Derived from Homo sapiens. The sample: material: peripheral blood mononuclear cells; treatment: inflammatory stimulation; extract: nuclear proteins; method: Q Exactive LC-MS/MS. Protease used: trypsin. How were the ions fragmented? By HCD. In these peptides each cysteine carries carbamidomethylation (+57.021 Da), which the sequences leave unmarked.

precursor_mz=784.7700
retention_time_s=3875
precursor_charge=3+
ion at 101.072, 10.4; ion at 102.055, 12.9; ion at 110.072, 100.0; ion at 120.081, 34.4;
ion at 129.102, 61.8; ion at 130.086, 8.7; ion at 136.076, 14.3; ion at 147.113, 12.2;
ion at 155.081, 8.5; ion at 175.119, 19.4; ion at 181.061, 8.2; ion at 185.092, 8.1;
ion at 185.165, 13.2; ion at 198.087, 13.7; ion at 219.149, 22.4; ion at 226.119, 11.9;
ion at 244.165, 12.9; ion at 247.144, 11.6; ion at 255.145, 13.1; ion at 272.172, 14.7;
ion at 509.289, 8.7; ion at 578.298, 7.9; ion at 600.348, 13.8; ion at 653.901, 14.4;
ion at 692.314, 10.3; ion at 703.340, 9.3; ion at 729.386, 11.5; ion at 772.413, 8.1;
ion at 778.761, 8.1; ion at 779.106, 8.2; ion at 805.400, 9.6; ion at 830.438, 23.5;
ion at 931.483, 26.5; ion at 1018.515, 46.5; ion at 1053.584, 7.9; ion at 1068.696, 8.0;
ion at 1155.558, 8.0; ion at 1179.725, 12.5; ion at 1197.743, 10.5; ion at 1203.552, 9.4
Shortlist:
1. FVIKRPELLTHSTTEVTQPR, very likely, 90%
Molecular formula: C105H174N30O31; Explained intensity: 63%; From protein: General transcription factor II-I (GTF2I, P78347); Location: 536-555
Assigned peaks:
mz,ion
110.072,imm H
1018.515,y9
120.081,imm F
931.483,y8
830.438,y7
219.149,a2
175.119,y1
272.172,y2
600.348,y5
255.145,y2-NH3
102.055,imm E
1179.725,b10-H2O
226.119,internal QP
247.144,b2
729.386,y6
1197.743,b10
101.072,imm Q
779.106,precursor-NH3^3+
778.761,precursor-H2O^3+
578.298,y10^2+
1053.584,y18^2+